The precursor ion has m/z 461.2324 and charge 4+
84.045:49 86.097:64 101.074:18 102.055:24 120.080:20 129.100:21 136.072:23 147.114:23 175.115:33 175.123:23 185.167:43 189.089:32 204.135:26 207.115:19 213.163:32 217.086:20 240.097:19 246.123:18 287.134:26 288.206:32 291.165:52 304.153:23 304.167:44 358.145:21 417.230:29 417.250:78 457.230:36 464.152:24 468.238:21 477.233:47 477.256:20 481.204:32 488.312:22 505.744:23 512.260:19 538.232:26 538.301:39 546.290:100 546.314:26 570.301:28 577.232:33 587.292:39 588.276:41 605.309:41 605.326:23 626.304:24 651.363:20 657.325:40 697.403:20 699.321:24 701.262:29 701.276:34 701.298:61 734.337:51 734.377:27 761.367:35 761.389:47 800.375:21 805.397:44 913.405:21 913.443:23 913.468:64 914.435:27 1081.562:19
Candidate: IVYGHLDDPASQEIER
Match confidence: 99%
Calculated mass: 1840.8955 Da
Error: +2.7 ppm
Cleavages seen: 9 of 15
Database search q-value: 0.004
Protein's organism: Homo sapiens
Observed mass: 1840.900 Da
Residues the ladder does not order: I1-V2, Y3-H5, L6-D8, S11-Q12
Peak assignments:
84.045 49 immonium E-H2O
86.097 64 immonium L/I
101.074 18 ?
102.055 24 immonium E
120.080 20 ?
129.100 21 ?
136.072 23 ?
147.114 23 ?
175.115 33 ?
175.123 23 y1
185.167 43 a2
189.089 32 ?
204.135 26 ?
207.115 19 ?
213.163 32 b2
217.086 20 ?
240.097 19 ?
246.123 18 ?
287.134 26 y2-NH3
288.206 32 ?
291.165 52 ?
304.153 23 ?
304.167 44 y2
358.145 21 ?
417.230 29 ?
417.250 78 y3
457.230 36 b8²⁺
464.152 24 ?
468.238 21 ?
477.233 47 ?
477.256 20 ?
481.204 32 ?
488.312 22 ?
505.744 23 b9²⁺
512.260 19 ?
538.232 26 ?
538.301 39 ?
546.290 100 y4
546.314 26 ?
570.301 28 b5
577.232 33 ?
587.292 39 ?
588.276 41 ?
605.309 41 ?
605.326 23 ?
626.304 24 ?
651.363 20 ?
657.325 40 y5-NH3
697.403 20 ?
699.321 24 ?
701.262 29 ?
701.276 34 ?
701.298 61 ?
734.337 51 ?
734.377 27 ?
761.367 35 b14-NH3²⁺
761.389 47 y6
800.375 21 ?
805.397 44 ?
913.405 21 ?
913.443 23 b8
913.468 64 ?
914.435 27 ?
1081.562 19 b10

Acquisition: Organism of origin: Homo sapiens. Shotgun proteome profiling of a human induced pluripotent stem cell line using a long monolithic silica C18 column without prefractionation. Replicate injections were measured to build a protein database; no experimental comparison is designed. Sample details: material: induced pluripotent stem cells; strain: 32R1-P32. The digestion used trypsin. The instrument in this experiment was TripleTOF 5600.